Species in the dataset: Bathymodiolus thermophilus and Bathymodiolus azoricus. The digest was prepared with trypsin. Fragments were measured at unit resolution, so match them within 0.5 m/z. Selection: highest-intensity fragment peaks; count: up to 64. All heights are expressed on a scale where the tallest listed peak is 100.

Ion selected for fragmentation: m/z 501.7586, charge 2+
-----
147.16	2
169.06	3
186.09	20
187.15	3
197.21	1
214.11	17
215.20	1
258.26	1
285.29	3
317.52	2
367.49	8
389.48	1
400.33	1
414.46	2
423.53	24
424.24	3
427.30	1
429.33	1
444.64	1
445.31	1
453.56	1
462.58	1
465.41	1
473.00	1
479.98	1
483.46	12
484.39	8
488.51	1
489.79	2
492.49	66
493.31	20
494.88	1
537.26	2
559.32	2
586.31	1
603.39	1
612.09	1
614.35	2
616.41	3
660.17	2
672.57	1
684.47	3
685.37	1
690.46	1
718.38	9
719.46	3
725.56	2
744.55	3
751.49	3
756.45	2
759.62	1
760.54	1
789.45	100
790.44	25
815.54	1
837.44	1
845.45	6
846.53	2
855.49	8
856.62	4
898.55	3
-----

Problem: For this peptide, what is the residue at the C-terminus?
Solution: K, lysine.

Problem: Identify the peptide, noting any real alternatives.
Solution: NVADDVIEK
Estimated probability: 99%

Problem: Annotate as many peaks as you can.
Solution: y6 at 718.38; y7 +A at 789.45; b2 +NV at 214.11; b3 +A at 285.29; a2 at 186.09; prec-H2O++ at 492.49; y6 iso1 at 719.46; y7 iso1 at 790.44

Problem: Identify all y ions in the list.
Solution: y6 and y7.

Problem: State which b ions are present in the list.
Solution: b2 and b3.

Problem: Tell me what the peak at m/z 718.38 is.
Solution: The m/z 718.38 peak is y6, meaning the last 6 residues (DDVIEK), charge 1+.